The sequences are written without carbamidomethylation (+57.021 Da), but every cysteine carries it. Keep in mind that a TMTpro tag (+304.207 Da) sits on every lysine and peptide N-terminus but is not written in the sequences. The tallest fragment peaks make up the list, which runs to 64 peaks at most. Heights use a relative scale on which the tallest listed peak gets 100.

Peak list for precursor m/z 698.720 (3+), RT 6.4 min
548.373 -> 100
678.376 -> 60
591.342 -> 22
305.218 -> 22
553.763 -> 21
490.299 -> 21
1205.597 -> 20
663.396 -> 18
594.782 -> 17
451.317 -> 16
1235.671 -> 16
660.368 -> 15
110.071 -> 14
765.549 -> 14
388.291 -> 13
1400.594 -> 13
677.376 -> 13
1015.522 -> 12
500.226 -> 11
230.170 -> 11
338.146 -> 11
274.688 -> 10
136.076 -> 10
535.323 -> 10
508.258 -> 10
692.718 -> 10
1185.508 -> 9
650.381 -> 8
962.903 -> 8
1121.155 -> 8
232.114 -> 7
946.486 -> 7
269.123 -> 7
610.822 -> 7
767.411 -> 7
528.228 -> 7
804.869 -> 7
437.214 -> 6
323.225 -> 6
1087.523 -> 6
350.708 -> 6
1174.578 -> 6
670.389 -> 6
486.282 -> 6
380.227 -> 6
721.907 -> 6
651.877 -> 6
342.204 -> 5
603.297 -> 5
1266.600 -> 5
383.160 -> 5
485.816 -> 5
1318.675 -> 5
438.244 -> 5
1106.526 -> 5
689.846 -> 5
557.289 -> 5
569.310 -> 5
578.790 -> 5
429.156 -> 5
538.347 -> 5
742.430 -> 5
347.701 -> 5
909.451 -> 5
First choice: GQTSPGNCVLLDPK
Probability correct: 0.99
Mods: only the fixed ones | Formula: C78[13C]14H154N20[15N]4O28S | Bonds covered: 11 of 13 | Protein match: Lymphocyte antigen 75 (LY75, O60449) | Precursor neutral mass: 2093.138 Da
Peak assignments:
548.373 -> 100 (y2)
678.376 -> 60 (b4)
591.342 -> 22 (b3)
305.218 -> 22 (?)
553.763 -> 21 (?)
490.299 -> 21 (b2)
1205.597 -> 20 (b9)
663.396 -> 18 (y3)
594.782 -> 17 (?)
451.317 -> 16 (y1)
1235.671 -> 16 (?)
660.368 -> 15 (y9^2+)
110.071 -> 14 (?)
765.549 -> 14 (?)
388.291 -> 13 (?)
1400.594 -> 13 (?)
677.376 -> 13 (?)
1015.522 -> 12 (?)
500.226 -> 11 (?)
230.170 -> 11 (?)
338.146 -> 11 (?)
274.688 -> 10 (y2^2+)
136.076 -> 10 (?)
535.323 -> 10 (?)
508.258 -> 10 (?)
692.718 -> 10 (prec-18^3+)
1185.508 -> 9 (?)
650.381 -> 8 (a4)
962.903 -> 8 (?)
1121.155 -> 8 (?)
232.114 -> 7 (?)
946.486 -> 7 (b7)
269.123 -> 7 (int PGN)
610.822 -> 7 (?)
767.411 -> 7 (?)
528.228 -> 7 (?)
804.869 -> 7 (?)
437.214 -> 6 (?)
323.225 -> 6 (?)
1087.523 -> 6 (?)
350.708 -> 6 (?)
1174.578 -> 6 (?)
670.389 -> 6 (?)
486.282 -> 6 (?)
380.227 -> 6 (y4-17^2+)
721.907 -> 6 (?)
651.877 -> 6 (?)
342.204 -> 5 (int LLD)
603.297 -> 5 (?)
1266.600 -> 5 (?)
383.160 -> 5 (?)
485.816 -> 5 (y6-18^2+)
1318.675 -> 5 (b10)
438.244 -> 5 (?)
1106.526 -> 5 (b8)
689.846 -> 5 (?)
557.289 -> 5 (?)
569.310 -> 5 (?)
578.790 -> 5 (?)
429.156 -> 5 (int PGNC)
538.347 -> 5 (?)
742.430 -> 5 (?)
347.701 -> 5 (?)
909.451 -> 5 (?)

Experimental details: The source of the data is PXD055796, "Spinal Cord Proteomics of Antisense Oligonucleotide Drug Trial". Sample organism: Homo sapiens. The sample: run type: fraction series; material: spinal cord tissue; extract: high-pH reversed-phase peptide fraction; fraction: 86. The enzyme used for digestion was trypsin. Fragmentation: HCD; instrument: Orbitrap Astral.